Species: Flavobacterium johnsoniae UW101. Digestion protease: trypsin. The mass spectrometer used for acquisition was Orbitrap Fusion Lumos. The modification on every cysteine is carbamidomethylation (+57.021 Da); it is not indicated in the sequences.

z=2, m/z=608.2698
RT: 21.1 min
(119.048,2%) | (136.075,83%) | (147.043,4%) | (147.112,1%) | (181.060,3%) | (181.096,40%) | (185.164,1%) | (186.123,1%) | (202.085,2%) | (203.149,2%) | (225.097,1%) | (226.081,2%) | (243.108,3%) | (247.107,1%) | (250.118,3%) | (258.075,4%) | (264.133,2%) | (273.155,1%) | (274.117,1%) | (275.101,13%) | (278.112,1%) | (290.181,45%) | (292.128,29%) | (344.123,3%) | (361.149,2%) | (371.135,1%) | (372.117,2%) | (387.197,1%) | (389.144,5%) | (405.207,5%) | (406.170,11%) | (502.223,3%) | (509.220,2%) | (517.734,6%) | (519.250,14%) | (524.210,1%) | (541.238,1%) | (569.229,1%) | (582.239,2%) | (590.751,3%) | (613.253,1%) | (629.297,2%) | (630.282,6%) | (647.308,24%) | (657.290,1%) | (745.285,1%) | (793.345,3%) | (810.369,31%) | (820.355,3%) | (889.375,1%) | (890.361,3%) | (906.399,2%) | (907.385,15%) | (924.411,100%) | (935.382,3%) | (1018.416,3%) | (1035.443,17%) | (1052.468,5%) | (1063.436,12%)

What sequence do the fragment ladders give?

With a charge of 2+, the precursor at m/z 608.2698 amounts to 1214.525 Da as a neutral molecule.

y ladder (C-terminus first), start = water + proton (19.018):
y(n) 203.149: +184.131 = maybe A + L/I; order not shown
y(n) 290.181: +87.032 = S
y(n) 405.207: +115.026 = D
y(n) 519.250: +114.043 = N
y(n) 647.308: +128.058 = Q
y(n) 810.369: +163.061 = Y
y(n) 924.411: +114.042 = N
y(n) 1052.468: +128.057 = Q
The gap from the last y ion to the whole peptide (MH+) is 163.06, which corresponds to Y

b-ion series, N-terminus onward, starting at 1.007 (a proton):
b2 292.128: +291.121 = maybe Q + Y; order not shown
b3 406.170: +114.042 = N
b4 569.229: +163.059 = Y

From these steps alone: YQNYQNDS<184.131>.

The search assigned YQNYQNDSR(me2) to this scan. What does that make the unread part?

184.131: R(me2), 184.132 by calculation
The whole peptide comes to 1214.532 Da, against 1214.525 measured.

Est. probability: 90%
Fragment ions: 136.075 -> Imm-Y, 186.123 -> y1-NH3, 203.149 -> y1, 243.108 -> internal QN, 250.118 -> internal NY-CO, 264.133 -> a2, 273.155 -> y2-NH3, 274.117 -> b2-H2O, 275.101 -> b2-NH3, 278.112 -> internal NY, 290.181 -> y2, 292.128 -> b2, 387.197 -> y3-H2O, 389.144 -> b3-NH3, 405.207 -> y3, 406.170 -> b3, 502.223 -> y4-NH3, 517.734 -> y8-H2O++, 519.250 -> y4, 541.238 -> a4, 569.229 -> b4, 629.297 -> y5-H2O, 630.282 -> y5-NH3, 647.308 -> y5, 793.345 -> y6-NH3, 810.369 -> y6, 906.399 -> y7-H2O, 907.385 -> y7-NH3, 924.411 -> y7, 1035.443 -> y8-NH3, 1052.468 -> y8